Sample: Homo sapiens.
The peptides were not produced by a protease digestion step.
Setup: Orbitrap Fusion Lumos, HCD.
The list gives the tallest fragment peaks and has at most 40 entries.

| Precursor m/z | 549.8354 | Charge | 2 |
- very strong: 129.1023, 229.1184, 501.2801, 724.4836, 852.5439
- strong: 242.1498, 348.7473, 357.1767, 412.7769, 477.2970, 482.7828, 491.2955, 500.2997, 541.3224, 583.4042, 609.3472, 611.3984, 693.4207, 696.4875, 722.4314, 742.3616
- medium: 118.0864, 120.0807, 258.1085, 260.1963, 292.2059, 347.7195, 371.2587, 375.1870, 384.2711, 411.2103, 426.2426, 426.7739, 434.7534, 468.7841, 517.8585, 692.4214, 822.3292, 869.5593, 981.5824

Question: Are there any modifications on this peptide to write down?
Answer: The answer is no.

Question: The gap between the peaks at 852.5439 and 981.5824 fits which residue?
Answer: Gap of 129.0385 observed, consistent with residue mass 129.0426 for glutamate (E).

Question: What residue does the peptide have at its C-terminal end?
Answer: Valine, symbol V.

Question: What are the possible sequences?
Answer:
1) RVKNILQEV (confidence 99%)

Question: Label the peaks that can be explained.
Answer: 118.0864 [y1], 229.1184 [y2-H2O], 242.1498 [internal LQ], 258.1085 [internal QE], 357.1767 [y3-H2O], 375.1870 [y3], 384.2711 [b3], 426.7739 [b7^2], 482.7828 [b8-NH3^2], 491.2955 [b8^2], 541.3224 [precursor-NH3^2], 583.4042 [a5], 611.3984 [b5], 696.4875 [a6], 724.4836 [b6], 852.5439 [b7], 981.5824 [b8]